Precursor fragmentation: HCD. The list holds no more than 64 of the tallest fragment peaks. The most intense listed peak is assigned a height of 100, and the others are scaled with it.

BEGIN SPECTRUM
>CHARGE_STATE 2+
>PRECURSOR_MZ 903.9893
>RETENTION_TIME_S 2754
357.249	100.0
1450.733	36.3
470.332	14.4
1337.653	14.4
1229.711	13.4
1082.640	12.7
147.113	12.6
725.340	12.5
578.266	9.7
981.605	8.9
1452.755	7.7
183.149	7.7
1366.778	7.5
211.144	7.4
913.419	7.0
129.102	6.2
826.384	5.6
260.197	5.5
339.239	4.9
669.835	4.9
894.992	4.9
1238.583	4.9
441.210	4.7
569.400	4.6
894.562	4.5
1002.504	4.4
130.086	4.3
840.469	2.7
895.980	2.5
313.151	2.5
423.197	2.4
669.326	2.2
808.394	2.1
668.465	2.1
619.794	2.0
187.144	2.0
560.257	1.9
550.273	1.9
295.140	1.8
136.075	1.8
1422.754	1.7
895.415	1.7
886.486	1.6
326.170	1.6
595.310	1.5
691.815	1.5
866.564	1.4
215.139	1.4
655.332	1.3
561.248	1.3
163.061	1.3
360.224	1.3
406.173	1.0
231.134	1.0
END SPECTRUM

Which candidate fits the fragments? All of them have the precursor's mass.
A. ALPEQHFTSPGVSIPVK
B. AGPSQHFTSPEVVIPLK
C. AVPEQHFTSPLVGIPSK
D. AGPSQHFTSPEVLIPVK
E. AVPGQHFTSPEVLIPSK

B fits best. Count the b and y ions that match: 1 for A, 22 for B, 1 for C, 16 for D and 1 for E.

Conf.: secure, 99%
Ions assigned:
357.25: y3+
1450.73: b14+
470.33: y4+
1337.65: b13+
1229.71: y11+
1082.64: y10+
147.11: y1+
725.34: b7+
578.27: b6+
981.61: y9+
183.15: int(IP-CO)
1366.78: y12+
211.14: int(IP)
913.42: b9+
129.10: y1-H2O+
826.38: b8+
260.20: y2+
339.24: y3-H2O+
894.99: precursor-H2O++
1238.58: b12+
441.21: b5+
569.40: y5+
894.56: y8+
130.09: y1-NH3+
313.15: b4+
423.20: b5-H2O+
669.33: b13++
668.47: y6+
619.79: b12++
560.26: b6-H2O+
550.27: a6+
295.14: b4-H2O+
895.42: b9-H2O+
326.17: int(PEV)
561.25: b6-NH3+